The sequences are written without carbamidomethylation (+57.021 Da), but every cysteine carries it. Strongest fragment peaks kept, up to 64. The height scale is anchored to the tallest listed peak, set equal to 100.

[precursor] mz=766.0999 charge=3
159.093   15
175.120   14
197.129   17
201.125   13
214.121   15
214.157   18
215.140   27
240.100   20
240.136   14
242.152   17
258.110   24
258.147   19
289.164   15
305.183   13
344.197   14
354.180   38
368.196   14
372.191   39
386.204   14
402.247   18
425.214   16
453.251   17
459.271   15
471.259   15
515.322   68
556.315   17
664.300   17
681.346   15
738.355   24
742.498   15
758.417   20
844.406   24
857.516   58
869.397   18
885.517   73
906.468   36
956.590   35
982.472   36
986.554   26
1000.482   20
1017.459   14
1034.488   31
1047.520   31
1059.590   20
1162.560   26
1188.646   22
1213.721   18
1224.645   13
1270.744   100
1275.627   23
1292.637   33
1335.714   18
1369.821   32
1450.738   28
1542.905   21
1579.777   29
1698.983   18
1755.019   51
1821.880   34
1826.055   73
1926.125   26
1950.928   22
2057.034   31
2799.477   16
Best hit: GGVSAVAGGVTAVGSAVVN(+0.98)KVPLTGK, strong
Formula: C100H174N28O33; Calculated mass: 2295.2798 Da; Bonds covered: 12 of 25; Stretches of unproven order: G1-V3, S4-A5, G8-A12, S15-V17, K20-V21, P22-L23, T24-K26
Interpreted peaks:
- y(3), 305.183
- y(5), 515.322
- y(7), 742.498
- y(8), 857.516
- y(9), 956.590
- y(12), 1213.721
- y(13), 1270.744
- y(14), 1369.821
- y(19), 1755.019
- y(20), 1826.055
- b(3), 214.121
- b(5), 372.191
- b(6), 471.259
- y(4)-NH3²⁺, 201.125
- b(5)-H2O, 354.180
- b(6)-H2O, 453.251
- a(5), 344.197
- internal VSA-H2O, 240.136
- internal AVA, 242.152
- internal VSA, 258.147

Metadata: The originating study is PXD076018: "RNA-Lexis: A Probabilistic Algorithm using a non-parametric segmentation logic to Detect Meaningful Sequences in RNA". Species: Homo sapiens. Proteins were proteolysed with trypsin. Recorded on Orbitrap Exploris 480. Charge deconvolution was applied to those fragments whose charge was readable.